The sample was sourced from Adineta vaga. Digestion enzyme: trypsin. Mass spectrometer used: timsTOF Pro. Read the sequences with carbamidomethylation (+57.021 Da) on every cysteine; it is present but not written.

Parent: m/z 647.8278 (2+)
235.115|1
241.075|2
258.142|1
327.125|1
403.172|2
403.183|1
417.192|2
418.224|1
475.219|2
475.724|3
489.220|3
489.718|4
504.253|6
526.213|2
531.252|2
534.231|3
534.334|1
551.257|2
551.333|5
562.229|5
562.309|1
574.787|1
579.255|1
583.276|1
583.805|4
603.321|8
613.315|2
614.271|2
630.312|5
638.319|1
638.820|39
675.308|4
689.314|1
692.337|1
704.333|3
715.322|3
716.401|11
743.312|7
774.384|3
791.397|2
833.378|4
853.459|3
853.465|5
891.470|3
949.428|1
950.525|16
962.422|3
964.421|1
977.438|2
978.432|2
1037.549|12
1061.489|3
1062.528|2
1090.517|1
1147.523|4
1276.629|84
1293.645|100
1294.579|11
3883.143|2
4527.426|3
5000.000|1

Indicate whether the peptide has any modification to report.
Nope.

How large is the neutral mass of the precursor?
1293.641 Da, from (m/z − 1.00728) × 2.

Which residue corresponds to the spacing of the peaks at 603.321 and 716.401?
It works out to 113.080, which fits leucine or isoleucine (L/I) (residue mass 113.084).

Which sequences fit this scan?
QESPHLVSNGAR (prob. 99%)

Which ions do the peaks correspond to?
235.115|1 unknown
241.075|2 unknown
258.142|1 unknown
327.125|1 b3-H2O
403.172|2 unknown
403.183|1 unknown
417.192|2 unknown
418.224|1 y8-H2O++
475.219|2 unknown
475.724|3 unknown
489.220|3 unknown
489.718|4 unknown
504.253|6 y5
526.213|2 unknown
531.252|2 unknown
534.231|3 unknown
534.334|1 unknown
551.257|2 a5
551.333|5 unknown
562.229|5 b5-NH3
562.309|1 unknown
574.787|1 y11-H2O++
579.255|1 b5
583.276|1 unknown
583.805|4 y11++
603.321|8 y6
613.315|2 unknown
614.271|2 unknown
630.312|5 unknown
638.319|1 unknown
638.820|39 parent-H2O++
675.308|4 b6-NH3
689.314|1 unknown
692.337|1 b6
704.333|3 unknown
715.322|3 unknown
716.401|11 y7
743.312|7 unknown
774.384|3 b7-NH3
791.397|2 b7
833.378|4 unknown
853.459|3 unknown
853.465|5 y8
891.470|3 unknown
949.428|1 unknown
950.525|16 y9
962.422|3 unknown
964.421|1 unknown
977.438|2 unknown
978.432|2 unknown
1037.549|12 y10
1061.489|3 unknown
1062.528|2 unknown
1090.517|1 unknown
1147.523|4 unknown
1276.629|84 unknown
1293.645|100 unknown
1294.579|11 unknown
3883.143|2 unknown
4527.426|3 unknown
5000.000|1 unknown
Looks chimeric with: MRDPNEPHIGK (2+), giving 551.33: y5, 614.27: b5, 743.31: b6, 891.47: y8, 1090.52: b9